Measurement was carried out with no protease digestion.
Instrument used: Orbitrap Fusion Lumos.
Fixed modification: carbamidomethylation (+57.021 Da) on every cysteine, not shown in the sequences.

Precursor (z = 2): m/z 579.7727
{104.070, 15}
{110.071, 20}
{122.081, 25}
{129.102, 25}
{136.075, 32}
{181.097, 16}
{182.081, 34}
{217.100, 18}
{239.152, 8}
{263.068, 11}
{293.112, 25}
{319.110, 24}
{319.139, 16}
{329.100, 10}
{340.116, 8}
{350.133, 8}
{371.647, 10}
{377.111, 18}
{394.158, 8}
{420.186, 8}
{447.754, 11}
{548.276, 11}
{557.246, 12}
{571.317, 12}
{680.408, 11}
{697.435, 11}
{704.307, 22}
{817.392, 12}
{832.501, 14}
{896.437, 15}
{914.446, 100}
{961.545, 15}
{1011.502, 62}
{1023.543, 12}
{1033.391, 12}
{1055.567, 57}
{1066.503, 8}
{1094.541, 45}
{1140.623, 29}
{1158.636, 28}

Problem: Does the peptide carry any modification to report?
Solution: Yes, list oxidation on M1.

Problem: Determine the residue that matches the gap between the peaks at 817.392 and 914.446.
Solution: The spacing comes out at 97.054. That corresponds to proline (P), residue mass 97.053.

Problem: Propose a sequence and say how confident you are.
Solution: M(ox)PPLFHTHY - 0.99

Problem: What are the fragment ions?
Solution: 110.071 [imm(H)]; 136.075 [imm(Y)]; 181.097 [b2-CH4SO]; 182.081 [y1]; 217.100 [a2]; 319.139 [y2]; 420.186 [y3]; 557.246 [y4]; 704.307 [y5]; 817.392 [y6]; 896.437 [y7-H2O]; 914.446 [y7]; 1011.502 [y8]

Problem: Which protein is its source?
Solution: Poly(A) RNA polymerase GLD2 (TENT2, Q6PIY7, Homo sapiens), residues 117 to 125.

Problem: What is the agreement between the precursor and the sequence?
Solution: A theoretical m/z of 579.7737 puts the error at -1.7 ppm.

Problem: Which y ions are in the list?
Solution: y1, y2, y3, y4, y5, y6, y7 and y8.